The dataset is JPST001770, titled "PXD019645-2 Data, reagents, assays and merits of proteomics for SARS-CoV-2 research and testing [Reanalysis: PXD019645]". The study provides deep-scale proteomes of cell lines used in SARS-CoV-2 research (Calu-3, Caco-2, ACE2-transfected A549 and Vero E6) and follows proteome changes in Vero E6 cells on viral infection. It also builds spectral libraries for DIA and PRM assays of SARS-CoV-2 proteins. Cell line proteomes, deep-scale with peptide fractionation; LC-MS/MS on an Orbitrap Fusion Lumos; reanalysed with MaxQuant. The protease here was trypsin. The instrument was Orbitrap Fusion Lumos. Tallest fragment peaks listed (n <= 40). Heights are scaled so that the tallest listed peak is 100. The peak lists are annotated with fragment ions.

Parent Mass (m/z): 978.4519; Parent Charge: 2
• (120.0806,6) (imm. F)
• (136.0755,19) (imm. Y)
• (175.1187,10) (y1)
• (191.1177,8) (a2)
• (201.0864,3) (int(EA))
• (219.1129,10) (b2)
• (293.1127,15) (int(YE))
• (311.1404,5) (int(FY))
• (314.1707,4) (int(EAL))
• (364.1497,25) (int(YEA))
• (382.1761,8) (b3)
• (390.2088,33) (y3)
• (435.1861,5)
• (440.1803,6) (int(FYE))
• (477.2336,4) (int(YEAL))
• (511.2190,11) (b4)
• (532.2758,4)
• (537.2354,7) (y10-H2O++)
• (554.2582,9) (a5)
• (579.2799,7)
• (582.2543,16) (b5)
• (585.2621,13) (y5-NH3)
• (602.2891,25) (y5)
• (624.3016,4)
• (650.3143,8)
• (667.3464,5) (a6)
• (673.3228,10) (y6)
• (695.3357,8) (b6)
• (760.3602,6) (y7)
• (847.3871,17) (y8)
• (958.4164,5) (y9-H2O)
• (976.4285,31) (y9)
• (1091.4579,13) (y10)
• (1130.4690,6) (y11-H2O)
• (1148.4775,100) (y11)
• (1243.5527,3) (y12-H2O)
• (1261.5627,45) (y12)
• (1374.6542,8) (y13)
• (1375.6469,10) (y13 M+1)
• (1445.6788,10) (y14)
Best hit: AFYEALIGDESSAPDSQR
Probability correct: 99%
Elemental formula: C84H126N22O32
Precursor mass error: -0.8 ppm
Share of listed intensity explained: 95%
Residues whose order the peaks leave open: A1-F2, P14-D15, S16-Q17